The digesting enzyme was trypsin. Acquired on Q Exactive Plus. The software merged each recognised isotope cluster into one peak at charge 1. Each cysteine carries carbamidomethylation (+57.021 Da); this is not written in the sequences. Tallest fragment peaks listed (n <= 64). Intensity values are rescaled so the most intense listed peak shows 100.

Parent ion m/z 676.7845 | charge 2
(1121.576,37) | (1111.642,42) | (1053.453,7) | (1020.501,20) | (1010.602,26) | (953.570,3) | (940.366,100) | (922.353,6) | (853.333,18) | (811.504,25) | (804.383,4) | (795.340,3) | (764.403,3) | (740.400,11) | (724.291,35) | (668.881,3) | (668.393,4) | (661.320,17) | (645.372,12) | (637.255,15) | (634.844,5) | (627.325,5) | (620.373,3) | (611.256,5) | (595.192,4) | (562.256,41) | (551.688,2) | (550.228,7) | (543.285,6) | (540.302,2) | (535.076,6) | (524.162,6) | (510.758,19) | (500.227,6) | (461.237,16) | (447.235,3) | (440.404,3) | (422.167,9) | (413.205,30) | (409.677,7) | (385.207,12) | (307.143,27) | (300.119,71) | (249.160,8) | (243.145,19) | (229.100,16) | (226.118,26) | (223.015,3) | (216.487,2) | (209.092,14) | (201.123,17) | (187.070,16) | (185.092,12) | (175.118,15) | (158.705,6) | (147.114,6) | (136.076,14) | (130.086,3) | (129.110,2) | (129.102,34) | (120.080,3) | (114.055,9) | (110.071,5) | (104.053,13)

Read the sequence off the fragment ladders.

The precursor at m/z 676.7845, charge 2+, has a neutral mass of 1351.554 Da.

In the y series, reading runs from the C-terminus and begins at water plus a proton (19.018):
y1 147.114: +128.096 = K
y2 307.143: +160.029 = C(+57.02)
y3 422.167: +115.024 = D
y? 550.228: +128.061 = possibly Q, or A + G (order not shown)
y? 637.255: +87.027 = S
y? 724.291: +87.036 = S
y? 853.333: +129.042 = E
y? 940.366: +87.033 = S
y? 1053.453: +113.087 = L/I
Remaining mass between the last y ion and MH+: 299.11 = a stretch of undetermined residues

From a start of one proton (1.007), the b ions read from the N-terminal end:
b1 114.055: +113.048 = A with the terminal +42.01
b2 185.092: +71.037 = A
b3 300.119: +115.027 = D
b4 413.205: +113.086 = L/I
b5 500.227: +87.022 = S

That gives [+42.0106]-AADLSESS(128.061 Da)DCK; these steps do not settle the rest. I and L are not distinguished.

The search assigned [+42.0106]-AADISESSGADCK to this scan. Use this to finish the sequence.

GA weighs 128.059, for the gap of 128.061.
The whole peptide comes to 1351.556 Da, against 1351.554 measured.

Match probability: 99%
Identified fragments:
ion	m/z
y1	147.114
y2	307.143
y3	422.167
y5	550.228
y6	637.255
y7	724.291
y8	853.333
y9	940.366
y10	1053.453
b1	114.055
b2	185.092
b3	300.119
b4	413.205
b5	500.227
y1-H2O	129.102
y1-NH3	130.086
y9-H2O	922.353
a4	385.207